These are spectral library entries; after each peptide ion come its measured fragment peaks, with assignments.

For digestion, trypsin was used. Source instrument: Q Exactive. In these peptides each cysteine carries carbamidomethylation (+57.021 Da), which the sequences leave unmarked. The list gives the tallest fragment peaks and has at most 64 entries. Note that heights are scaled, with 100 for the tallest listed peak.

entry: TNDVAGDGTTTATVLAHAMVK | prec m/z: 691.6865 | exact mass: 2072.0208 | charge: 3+
| n | mz | intensity | ion |
| ----- | ----- | ----- | ----- |
| 1 | 157.134 | 9 | internal LA-CO |
| 2 | 159.092 | 7 |  |
| 3 | 169.134 | 6 |  |
| 4 | 171.077 | 10 |  |
| 5 | 175.120 | 17 |  |
| 6 | 183.077 | 11 |  |
| 7 | 185.092 | 13 |  |
| 8 | 185.129 | 9 | internal LA |
| 9 | 187.108 | 15 | internal DV-CO |
| 10 | 188.102 | 6 | a2 |
| 11 | 198.088 | 6 | b2-H2O |
| 12 | 199.072 | 10 | b2-NH3 |
| 13 | 200.103 | 23 |  |
| 14 | 201.124 | 8 | internal TV |
| 15 | 215.103 | 9 | internal DV |
| 16 | 215.139 | 8 |  |
| 17 | 216.098 | 41 | b2 |
| 18 | 230.078 | 18 | internal ND |
| 19 | 239.106 | 11 |  |
| 20 | 242.114 | 6 |  |
| 21 | 244.093 | 7 | internal AGD |
| 22 | 246.157 | 29 |  |
| 23 | 246.182 | 7 | y2 |
| 24 | 256.129 | 9 |  |
| 25 | 272.173 | 6 |  |
| 26 | 295.105 | 6 |  |
| 27 | 301.115 | 8 | internal AGDG |
| 28 | 313.115 | 15 | b3-H2O |
| 29 | 314.097 | 16 | b3-NH3 |
| 30 | 329.147 | 9 | internal NDV |
| 31 | 331.125 | 100 | b3 |
| 32 | 357.141 | 6 |  |
| 33 | 367.162 | 11 |  |
| 34 | 377.223 | 9 | y3 |
| 35 | 384.151 | 11 |  |
| 36 | 385.173 | 24 |  |
| 37 | 402.207 | 10 |  |
| 38 | 413.167 | 6 | b4-NH3 |
| 39 | 430.193 | 8 | b4 |
| 40 | 443.263 | 7 |  |
| 41 | 448.262 | 13 | y4 |
| 42 | 559.328 | 7 |  |
| 43 | 585.321 | 18 | y5 |
| 44 | 593.343 | 8 |  |
| 45 | 603.312 | 8 |  |
| 46 | 623.332 | 6 |  |
| 47 | 656.357 | 22 | y6 |
| 48 | 657.373 | 6 |  |
| 49 | 688.363 | 7 |  |
| 50 | 769.443 | 29 | y7 |
| 51 | 786.421 | 30 |  |
| 52 | 786.919 | 37 |  |
| 53 | 822.430 | 8 | y17++ |
| 54 | 823.439 | 9 |  |
| 55 | 868.515 | 17 | y8 |
| 56 | 901.450 | 6 |  |
| 57 | 936.471 | 10 |  |
| 58 | 969.559 | 32 | y9 |
| 59 | 1040.598 | 25 | y10 |
| 60 | 1141.641 | 26 | y11 |
| 61 | 1144.584 | 6 |  |
| 62 | 1242.693 | 19 | y12 |
| 63 | 1326.684 | 6 |  |
| 64 | 1327.681 | 6 |  |
Confidence: firm, 99%